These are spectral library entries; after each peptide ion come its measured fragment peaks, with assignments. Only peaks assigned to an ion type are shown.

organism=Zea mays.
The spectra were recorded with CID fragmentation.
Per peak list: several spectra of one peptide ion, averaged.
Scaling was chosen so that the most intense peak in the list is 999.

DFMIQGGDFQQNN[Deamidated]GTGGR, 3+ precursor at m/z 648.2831
1011.418:275 b9,932.412:351 y9,864.349:734 b8,804.353:668 y8,718.801:433 y14++,709.797:299 y14-H2O++,
692.308:554 b6,676.289:999 y7,635.284:374 b5,562.241:278 y6,507.218:263 b4,447.225:524 y5,
394.173:278 y8-NH3++,394.130:481 b3,392.196:245 FMI internal
Probability correct: 98%

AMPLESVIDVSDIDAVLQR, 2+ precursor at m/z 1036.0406
1343.703:204 y12,1230.616:312 y11,1115.591:127 y10,1098.557:93 y10-NH3,1055.530:208 b10,1027.532:182 a10,
1016.524:548 y9,956.467:192 b9,934.987:999 y17++,929.490:186 y8,926.491:96 y17-NH3++,841.434:343 b8,
814.468:158 y7,728.352:409 b7,710.344:431 b7-H2O,701.386:324 y6,700.356:159 a7,639.362:89 PLESVI internal,
629.292:178 b6,586.361:178 y5,542.255:211 b5,526.277:124 PLESV internal,416.255:220 y3,340.181:227 PLE internal
Probability correct: 99%

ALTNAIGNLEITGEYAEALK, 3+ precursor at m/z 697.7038
1224.605:104 y11 isotope,1223.597:69 y11,1094.558:487 y10,997.524:358 b10,981.483:999 y9,980.484:237 b10-NH3,
945.450:161 y18-NH3++,880.429:878 y8,868.473:227 b9,851.463:206 b9-NH3,850.446:104 b9-H2O,823.404:270 y7,
801.911:105 y15-H2O++,755.403:285 b8,738.365:239 b8-NH3,695.366:223 y6 isotope,694.371:598 y6,584.325:268 b6,
531.310:313 y5,471.244:196 b5
Probability correct: 99%